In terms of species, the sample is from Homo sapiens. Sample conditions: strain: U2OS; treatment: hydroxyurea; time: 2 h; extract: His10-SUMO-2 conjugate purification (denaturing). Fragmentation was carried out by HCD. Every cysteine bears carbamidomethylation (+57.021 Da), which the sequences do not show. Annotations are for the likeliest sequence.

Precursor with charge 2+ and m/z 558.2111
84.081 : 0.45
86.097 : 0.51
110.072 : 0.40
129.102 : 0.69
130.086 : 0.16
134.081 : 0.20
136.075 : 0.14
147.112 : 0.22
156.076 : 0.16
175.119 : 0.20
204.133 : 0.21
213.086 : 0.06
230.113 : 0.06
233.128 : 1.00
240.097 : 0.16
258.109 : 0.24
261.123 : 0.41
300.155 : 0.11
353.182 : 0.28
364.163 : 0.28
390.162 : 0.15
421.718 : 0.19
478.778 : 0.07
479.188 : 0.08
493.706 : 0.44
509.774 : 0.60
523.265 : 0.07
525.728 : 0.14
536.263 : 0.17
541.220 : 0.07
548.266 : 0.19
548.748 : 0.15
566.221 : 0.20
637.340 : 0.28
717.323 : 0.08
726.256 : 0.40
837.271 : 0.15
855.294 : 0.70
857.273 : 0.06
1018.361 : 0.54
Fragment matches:
mz,ion
147.112,y1
204.133,y2
364.163,y3
479.188,y4
240.097,y4++
566.221,y5
726.256,y6
855.294,y7
1018.361,y8
261.123,b2
390.162,b3
129.102,y1-H2O
130.086,y1-NH3
837.271,y7-H2O
233.128,a2
84.081,K-NH3 immonium
136.075,Y immonium
Best candidate: PYQ[Deamidated]CSDCGK
Estimated probability: 0.70
Other possibilities: PYECSDCGK (0.25)